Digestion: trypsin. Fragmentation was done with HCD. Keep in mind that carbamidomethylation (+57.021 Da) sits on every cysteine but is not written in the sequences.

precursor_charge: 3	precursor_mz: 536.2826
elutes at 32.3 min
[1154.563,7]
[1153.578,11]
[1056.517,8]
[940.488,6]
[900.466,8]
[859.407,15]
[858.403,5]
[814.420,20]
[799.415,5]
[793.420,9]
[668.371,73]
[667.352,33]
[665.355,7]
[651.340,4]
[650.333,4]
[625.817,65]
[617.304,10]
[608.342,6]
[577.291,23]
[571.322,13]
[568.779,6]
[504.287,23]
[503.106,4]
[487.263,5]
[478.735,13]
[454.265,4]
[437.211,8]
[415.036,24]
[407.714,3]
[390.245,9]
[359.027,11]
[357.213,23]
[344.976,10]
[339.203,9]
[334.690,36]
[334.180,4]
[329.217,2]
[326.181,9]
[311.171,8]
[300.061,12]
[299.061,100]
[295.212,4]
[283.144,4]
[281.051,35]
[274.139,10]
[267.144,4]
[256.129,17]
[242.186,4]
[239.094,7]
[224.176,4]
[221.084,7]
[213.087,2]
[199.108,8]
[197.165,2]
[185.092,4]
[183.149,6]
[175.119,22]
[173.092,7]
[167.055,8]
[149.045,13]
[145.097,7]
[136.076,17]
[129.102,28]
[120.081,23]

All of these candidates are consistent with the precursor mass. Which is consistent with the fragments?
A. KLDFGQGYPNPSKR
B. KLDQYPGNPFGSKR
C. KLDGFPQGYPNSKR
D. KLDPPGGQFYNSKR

It's D: KLDPPGGQFYNSKR. Tally of matched b and y ions: 6 for A, 5 for B, 6 for C and 18 for D.

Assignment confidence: very high
Interpreted peaks: 120.08: immonium F, 136.08: immonium Y, 175.12: y1, 185.09: int. DP-CO, 213.09: int. DP, 224.18: b2-H2O, 242.19: b2, 329.22: a3, 334.18: y5++, 339.20: b3-H2O, 357.21: b3, 390.25: y3, 407.71: y6++, 437.21: int. PPGGQ, 454.27: b4, 487.26: y4-NH3, 504.29: y4, 568.78: y10-NH3++, 577.29: y10++, 608.34: b6, 617.30: y11-NH3++, 625.82: y11++, 665.36: b7, 667.35: y5, 793.42: b8, 814.42: y6, 940.49: b9, 1056.52: y9, 1153.58: y10